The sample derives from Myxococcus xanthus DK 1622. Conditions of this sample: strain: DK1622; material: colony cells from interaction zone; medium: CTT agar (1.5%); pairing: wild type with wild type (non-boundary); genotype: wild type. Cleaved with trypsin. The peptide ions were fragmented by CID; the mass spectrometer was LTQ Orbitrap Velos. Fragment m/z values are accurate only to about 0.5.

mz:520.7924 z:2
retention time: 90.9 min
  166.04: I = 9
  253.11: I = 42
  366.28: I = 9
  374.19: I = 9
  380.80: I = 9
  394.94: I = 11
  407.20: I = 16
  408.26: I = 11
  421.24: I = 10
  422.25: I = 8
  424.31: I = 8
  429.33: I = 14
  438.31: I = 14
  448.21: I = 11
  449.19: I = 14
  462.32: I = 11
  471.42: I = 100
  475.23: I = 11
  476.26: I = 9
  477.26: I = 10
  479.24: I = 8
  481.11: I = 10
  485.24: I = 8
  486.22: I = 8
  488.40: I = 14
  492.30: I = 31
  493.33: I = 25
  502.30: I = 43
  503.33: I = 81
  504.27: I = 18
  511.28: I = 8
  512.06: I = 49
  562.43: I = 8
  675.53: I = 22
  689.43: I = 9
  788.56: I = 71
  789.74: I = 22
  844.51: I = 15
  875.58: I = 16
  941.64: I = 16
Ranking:
1. VPDIHLLSF (high, 99%)
Bond coverage: 6 of 8 | Protein's organism: Myxococcus xanthus | Peptide ends: one end was not made by the enzyme | Stretches of unproven order: D3-H5
Peak labels: 166.04 y1+ | 253.11 y2+ | 366.28 y3+ | 394.94 b7++ | 407.20 b4-H2O+ | 438.31 b8++ | 471.42 y8++ | 479.24 y4+ | 512.06 precursor-H2O++ | 562.43 b5+ | 675.53 b6+ | 788.56 b7+ | 789.74 b7+ 13C | 844.51 y7+ | 875.58 b8+ | 941.64 y8+